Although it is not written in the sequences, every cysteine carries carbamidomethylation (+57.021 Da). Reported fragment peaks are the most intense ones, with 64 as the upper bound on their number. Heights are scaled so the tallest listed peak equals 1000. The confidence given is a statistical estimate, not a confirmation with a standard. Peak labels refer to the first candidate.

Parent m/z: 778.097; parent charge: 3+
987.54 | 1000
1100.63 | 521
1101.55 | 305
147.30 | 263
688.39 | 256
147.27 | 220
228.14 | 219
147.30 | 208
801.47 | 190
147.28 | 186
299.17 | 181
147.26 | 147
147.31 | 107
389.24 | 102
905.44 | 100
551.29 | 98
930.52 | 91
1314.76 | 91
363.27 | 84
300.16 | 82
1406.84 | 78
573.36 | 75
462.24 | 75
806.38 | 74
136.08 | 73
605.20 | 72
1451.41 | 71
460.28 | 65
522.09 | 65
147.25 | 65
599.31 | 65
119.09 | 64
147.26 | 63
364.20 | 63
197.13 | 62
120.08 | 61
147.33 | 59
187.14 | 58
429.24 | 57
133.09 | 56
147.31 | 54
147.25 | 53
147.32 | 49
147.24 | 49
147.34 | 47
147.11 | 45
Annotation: 147.11 (y1 +K), 389.24 (y3 +LE), 460.28 (y4 +A), 573.36 (y5 +L), 688.39 (y6 +D), 801.47 (y7 +I), 930.52 (y8 +E), 987.54 (y9 +G), 1100.63 (y10 +L), 1314.76 (y12 +TI), 228.14 (b2 +LN), 299.17 (b3 +A), 462.24 (b4 +Y), 806.38 (b7 +SQE), 905.44 (b8 +V), 1101.55 (b10-H2O), 300.16 (internal-LGE), 136.08 (imm(Y))
Candidates:
1. LNAYSQEVLTILGEIDLALEK, probability 99%
Molecular formula: C105H174N24O35 | Calculated monoisotopic mass: 2331.2573 Da | Intensity explained: 58% | Cleavages seen: 15 of 20 | Residues the ladder does not order: L1-N2, S5-E7, T10-I11, L19-E20

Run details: Sample: Sus scrofa domesticus. Protease used: trypsin. For these measurements the instrument was Orbitrap Fusion Lumos and fragmentation was done by HCD.